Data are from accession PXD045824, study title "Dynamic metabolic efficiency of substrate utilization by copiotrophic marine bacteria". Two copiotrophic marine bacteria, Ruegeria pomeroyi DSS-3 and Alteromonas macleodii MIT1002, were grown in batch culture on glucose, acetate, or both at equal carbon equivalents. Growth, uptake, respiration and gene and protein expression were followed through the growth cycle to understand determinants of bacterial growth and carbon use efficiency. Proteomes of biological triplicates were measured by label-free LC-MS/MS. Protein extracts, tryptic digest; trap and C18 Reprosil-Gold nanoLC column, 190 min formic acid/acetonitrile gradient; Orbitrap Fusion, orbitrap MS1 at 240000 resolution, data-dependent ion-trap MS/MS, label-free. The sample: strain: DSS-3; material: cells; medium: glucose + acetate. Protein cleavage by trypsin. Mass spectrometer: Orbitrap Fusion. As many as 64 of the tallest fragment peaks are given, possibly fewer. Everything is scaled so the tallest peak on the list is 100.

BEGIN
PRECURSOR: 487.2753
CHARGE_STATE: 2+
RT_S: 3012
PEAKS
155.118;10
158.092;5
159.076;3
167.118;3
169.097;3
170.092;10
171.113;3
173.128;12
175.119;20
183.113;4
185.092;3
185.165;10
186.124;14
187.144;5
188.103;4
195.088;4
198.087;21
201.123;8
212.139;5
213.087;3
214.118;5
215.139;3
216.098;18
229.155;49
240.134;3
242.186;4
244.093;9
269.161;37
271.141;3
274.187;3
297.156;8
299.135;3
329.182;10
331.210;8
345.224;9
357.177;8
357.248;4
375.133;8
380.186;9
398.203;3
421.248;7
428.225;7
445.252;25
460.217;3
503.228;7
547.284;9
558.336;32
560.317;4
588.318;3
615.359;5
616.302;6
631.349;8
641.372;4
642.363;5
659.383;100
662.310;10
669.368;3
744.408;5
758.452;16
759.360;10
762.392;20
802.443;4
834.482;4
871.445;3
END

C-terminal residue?
Residue: arginine (R).

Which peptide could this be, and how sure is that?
{"GGTVTLNGVR": "99%"}

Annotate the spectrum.
158.09: y(1)-NH3
159.08: internal-GT
173.13: internal-TV-CO
175.12: y(1)
183.11: internal-TV-H2O
187.14: internal-TL-CO
188.10: a(3)
198.09: b(3)-H2O
201.12: internal-TV
215.14: internal-TL
216.10: b(3)
271.14: internal-NGV
274.19: y(2)
297.16: b(4)-H2O
329.18: internal-TLN
331.21: y(3)
398.20: b(5)-H2O
421.25: y(8)-H2O++
428.23: y(4)-NH3
445.25: y(4)
558.34: y(5)
641.37: y(6)-H2O
642.36: y(6)-NH3
659.38: y(6)
758.45: y(7)

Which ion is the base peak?
The signal at m/z 659.383 is annotated y(6): the last 6 residues (TLNGVR), charge 1+.

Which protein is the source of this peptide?
UPF0173 metal-dependent hydrolase SPO2976 (SPO2976, Q5LP74, Ruegeria pomeroyi), residues 95 to 104.

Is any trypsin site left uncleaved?
Missed sites: 0.